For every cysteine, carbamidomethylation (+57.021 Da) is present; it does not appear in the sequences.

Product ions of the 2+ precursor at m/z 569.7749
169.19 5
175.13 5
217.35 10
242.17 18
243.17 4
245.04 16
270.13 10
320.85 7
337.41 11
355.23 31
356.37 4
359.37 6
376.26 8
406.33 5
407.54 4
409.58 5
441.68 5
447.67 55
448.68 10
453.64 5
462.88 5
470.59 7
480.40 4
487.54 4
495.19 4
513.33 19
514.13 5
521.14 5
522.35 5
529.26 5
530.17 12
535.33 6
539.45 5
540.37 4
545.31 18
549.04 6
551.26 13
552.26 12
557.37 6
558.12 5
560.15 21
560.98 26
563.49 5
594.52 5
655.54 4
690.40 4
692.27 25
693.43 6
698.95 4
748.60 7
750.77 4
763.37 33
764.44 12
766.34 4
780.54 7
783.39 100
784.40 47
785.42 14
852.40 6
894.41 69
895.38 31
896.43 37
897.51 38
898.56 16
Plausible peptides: {"LMMAM(ox)GEALR": "99%"}
Modified residues: oxidation on M5
Formula: C46H83N13O14S3
Monoisotopic mass: 1137.5345 Da
Error: +0.7 ppm
Intensity explained: 38%
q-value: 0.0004
From protein: Sedoheptulose-1,7-bisphosphatase, chloroplastic (KP509_06G067900, A0A8T2ULA7)
Precursor neutral mass: 1137.535 Da
Residues whose order the peaks leave open: G6-E7, A8-L9
Annotation: y1 at 175.13, b2 at 245.04, y2-18 at 270.13, y3 at 359.37, b3 at 376.26, y8^2 at 447.67, y9^2 at 513.33, y5 at 545.31, parent-18^2 at 560.98, y6 at 692.27, y6 isotope at 693.43, y7 at 763.37, y7 isotope at 764.44, y8 at 894.41, y8 isotope at 895.38

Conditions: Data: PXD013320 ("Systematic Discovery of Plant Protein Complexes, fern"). This one is from Ceratopteris richardii. Sample conditions: run type: fraction series; material: frond extract; extract: native extract, size exclusion chromatography. For digestion, trypsin was used. The instrument was Orbitrap Fusion. Fragment m/z values are accurate only to about 0.5.